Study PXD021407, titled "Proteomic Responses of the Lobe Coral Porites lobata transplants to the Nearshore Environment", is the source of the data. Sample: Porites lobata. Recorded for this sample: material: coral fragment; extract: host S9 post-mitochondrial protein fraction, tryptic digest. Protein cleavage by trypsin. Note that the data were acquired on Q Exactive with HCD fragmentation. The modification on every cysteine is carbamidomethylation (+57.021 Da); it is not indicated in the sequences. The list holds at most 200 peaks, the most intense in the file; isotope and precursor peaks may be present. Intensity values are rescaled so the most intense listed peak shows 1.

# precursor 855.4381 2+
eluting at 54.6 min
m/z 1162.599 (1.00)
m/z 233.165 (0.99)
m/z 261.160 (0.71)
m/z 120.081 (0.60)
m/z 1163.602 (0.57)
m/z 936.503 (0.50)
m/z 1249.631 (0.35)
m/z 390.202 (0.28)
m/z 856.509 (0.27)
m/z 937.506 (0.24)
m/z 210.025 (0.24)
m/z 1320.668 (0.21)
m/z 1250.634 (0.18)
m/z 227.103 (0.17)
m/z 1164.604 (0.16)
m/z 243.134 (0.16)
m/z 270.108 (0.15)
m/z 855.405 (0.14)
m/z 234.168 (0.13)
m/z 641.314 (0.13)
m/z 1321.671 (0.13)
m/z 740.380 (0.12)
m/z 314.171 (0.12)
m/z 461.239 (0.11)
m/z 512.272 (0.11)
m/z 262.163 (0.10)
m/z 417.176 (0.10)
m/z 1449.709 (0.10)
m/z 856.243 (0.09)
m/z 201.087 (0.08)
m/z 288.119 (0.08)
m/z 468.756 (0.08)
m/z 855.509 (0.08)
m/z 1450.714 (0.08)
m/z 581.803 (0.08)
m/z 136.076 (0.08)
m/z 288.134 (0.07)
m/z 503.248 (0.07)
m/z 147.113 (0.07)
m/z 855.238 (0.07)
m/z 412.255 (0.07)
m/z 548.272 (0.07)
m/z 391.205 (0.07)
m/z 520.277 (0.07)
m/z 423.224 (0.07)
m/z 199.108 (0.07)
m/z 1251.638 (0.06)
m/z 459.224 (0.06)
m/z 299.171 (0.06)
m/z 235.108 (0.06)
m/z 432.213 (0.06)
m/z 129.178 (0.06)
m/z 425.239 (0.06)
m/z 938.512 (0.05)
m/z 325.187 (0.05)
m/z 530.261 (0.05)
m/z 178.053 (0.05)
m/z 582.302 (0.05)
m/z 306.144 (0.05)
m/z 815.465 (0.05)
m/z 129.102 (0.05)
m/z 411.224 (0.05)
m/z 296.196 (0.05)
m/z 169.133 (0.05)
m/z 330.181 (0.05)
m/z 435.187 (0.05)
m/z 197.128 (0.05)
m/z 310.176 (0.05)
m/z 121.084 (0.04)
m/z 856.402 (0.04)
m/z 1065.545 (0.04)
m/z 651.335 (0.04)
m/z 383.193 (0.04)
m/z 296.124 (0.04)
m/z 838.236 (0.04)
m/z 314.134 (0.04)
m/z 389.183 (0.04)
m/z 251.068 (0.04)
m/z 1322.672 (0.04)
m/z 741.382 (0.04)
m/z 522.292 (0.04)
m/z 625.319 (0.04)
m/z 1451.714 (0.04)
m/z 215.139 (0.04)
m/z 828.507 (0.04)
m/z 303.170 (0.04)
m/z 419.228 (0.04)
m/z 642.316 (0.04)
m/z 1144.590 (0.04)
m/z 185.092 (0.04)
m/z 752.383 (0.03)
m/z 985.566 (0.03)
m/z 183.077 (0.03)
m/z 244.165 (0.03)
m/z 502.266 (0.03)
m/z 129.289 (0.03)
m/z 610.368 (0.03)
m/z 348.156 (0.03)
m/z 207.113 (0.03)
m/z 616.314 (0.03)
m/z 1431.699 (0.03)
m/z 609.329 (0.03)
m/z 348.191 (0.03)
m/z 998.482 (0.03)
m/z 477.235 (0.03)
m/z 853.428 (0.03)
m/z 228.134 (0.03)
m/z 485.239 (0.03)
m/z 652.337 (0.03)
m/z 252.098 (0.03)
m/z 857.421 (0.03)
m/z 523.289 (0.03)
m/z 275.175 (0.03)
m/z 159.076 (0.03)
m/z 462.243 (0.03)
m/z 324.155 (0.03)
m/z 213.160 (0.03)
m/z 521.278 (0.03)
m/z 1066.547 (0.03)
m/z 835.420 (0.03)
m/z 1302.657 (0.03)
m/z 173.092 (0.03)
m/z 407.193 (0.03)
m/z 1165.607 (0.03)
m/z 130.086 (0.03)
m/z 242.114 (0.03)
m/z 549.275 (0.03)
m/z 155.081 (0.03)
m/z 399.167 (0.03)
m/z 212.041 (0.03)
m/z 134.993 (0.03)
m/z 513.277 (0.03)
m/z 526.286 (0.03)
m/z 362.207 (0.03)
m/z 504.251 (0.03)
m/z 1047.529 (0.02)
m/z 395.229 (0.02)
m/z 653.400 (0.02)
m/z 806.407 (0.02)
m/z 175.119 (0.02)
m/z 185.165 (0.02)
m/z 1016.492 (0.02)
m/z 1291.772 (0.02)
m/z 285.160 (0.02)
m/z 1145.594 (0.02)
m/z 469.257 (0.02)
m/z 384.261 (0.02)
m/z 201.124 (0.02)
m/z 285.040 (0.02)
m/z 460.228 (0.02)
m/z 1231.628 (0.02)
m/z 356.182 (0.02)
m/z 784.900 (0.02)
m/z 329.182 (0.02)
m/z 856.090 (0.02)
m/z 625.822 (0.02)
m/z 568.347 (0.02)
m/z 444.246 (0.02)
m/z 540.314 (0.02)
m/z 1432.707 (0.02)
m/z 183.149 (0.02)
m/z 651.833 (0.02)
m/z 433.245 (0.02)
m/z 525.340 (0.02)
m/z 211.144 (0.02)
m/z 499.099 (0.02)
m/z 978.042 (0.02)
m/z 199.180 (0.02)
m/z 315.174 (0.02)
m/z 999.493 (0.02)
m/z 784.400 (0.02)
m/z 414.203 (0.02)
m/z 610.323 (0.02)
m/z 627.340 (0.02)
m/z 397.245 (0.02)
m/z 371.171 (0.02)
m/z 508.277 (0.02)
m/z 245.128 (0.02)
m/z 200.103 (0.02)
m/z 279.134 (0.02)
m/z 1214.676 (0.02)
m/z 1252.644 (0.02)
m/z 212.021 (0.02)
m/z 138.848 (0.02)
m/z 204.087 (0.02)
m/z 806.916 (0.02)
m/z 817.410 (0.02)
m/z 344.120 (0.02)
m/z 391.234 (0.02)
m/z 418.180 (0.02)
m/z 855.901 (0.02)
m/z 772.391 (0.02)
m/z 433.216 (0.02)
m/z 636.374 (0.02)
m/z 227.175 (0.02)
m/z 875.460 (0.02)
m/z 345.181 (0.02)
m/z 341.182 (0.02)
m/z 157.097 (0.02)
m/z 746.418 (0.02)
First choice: FLEASPEPVVETTYK [99%]
Monoisotopic mass: 1708.8560 Da | Precursor mass error: +3.3 ppm | Intensity explained: 72% | Bond coverage: 12 of 14 | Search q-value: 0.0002 | Measured neutral mass: 1708.862 Da
What each peak is: 147.113 [y1] | 310.176 [y2] | 411.224 [y3] | 512.272 [y4] | 641.314 [y5] | 740.380 [y6] | 936.503 [y8] | 468.756 [y8++] | 1065.545 [y9] | 1162.599 [y10] | 581.803 [y10++] | 1249.631 [y11] | 625.319 [y11++] | 1320.668 [y12] | 1449.709 [y13] | 261.160 [b2] | 390.202 [b3] | 461.239 [b4] | 548.272 [b5] | 129.102 [y1-H2O] | 130.086 [y1-NH3] | 1047.529 [y9-H2O] | 1144.590 [y10-H2O] | 1231.628 [y11-H2O] | 616.314 [y11-H2O++] | 1302.657 [y12-H2O] | 1431.699 [y13-H2O] | 530.261 [b5-H2O] | 233.165 [a2] | 362.207 [a3] | 433.245 [a4] | 520.277 [a5] | 157.097 [internal SP-CO] | 159.076 [internal AS] | 169.133 [internal PV-CO] | 173.092 [internal EA-CO] | 183.077 [internal EA-H2O] | 185.092 [internal SP] | 197.128 [internal PV] | 199.108 [internal PE-CO] | 201.087 [internal EA] | 215.139 [internal LE-CO] | 227.103 [internal PE] | 243.134 [internal LE] | 270.108 [internal EAS-H2O] | 288.119 [internal EAS] | 296.124 [internal SPE-H2O] | 296.196 [internal PVV] | 306.144 [internal PEP-H2O] | 314.134 [internal SPE] | 314.171 [internal LEA] | 324.155 [internal PEP] | 423.224 [internal PEPV] | 425.239 [internal EPVV] | 522.292 [internal PEPVV] | 526.286 [internal PVVET] | 651.335 [internal PEPVVE] | 120.081 [immonium F] | 136.076 [immonium Y] | 121.084 [immonium F iso1] | 234.168 [a2 iso1] | 262.163 [b2 iso1] | 315.174 [internal LEA iso1] | 391.205 [b3 iso1] | 462.243 [b4 iso1] | 469.257 [y8++ iso1] | 513.277 [y4 iso1] | 521.278 [a5 iso1] | 549.275 [b5 iso1] | 582.302 [y10++ iso1] | 625.822 [y11++ iso1] | 642.316 [y5 iso1] | 652.337 [internal PEPVVE iso1] | 741.382 [y6 iso1] | 937.506 [y8 iso1] | 938.512 [y8 iso2] | 1066.547 [y9 iso1] | 1145.594 [y10-H2O iso1] | 1163.602 [y10 iso1] | 1164.604 [y10 iso2] | 1165.607 [y10 iso3] | 1250.634 [y11 iso1] | 1251.638 [y11 iso2] | 1252.644 [y11 iso3] | 1321.671 [y12 iso1] | 1322.672 [y12 iso2] | 1432.707 [y13-H2O iso1] | 1450.714 [y13 iso1] | 1451.714 [y13 iso2]